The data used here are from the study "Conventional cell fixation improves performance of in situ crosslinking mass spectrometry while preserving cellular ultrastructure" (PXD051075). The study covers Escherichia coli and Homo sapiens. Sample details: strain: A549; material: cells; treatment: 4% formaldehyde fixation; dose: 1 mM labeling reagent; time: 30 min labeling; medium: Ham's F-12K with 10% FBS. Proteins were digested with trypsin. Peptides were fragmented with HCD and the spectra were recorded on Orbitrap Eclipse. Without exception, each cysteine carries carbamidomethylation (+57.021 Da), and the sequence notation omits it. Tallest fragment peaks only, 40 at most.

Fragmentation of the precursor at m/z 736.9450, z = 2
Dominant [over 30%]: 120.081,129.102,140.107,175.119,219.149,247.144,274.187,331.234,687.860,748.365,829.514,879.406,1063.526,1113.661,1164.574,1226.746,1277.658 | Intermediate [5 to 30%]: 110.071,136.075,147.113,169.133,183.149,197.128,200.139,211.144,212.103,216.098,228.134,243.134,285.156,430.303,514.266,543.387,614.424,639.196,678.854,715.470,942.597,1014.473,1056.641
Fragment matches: 147.113 [y1], 331.234 [y2], 430.303 [y3], 543.387 [y4], 614.424 [y5], 715.470 [y6], 829.514 [y7], 942.597 [y8], 1056.641 [y9], 1113.661 [y10], 1226.746 [y11], 247.144 [b2], 129.102 [y1-18], 514.266 [b5-17], 219.149 [a2], 200.139 [internal NL-28], 216.098 [internal NT], 228.134 [internal NL], 285.156 [internal IGN], 120.081 [immonium F]
Leading candidate: VFIGNLNTALVK[Propionyl]K
Posterior probability: 80%
Alternative assignments: VFIGNLNTAIVK[Propionyl]K - 10%
The I/L forms fit the peaks equally well.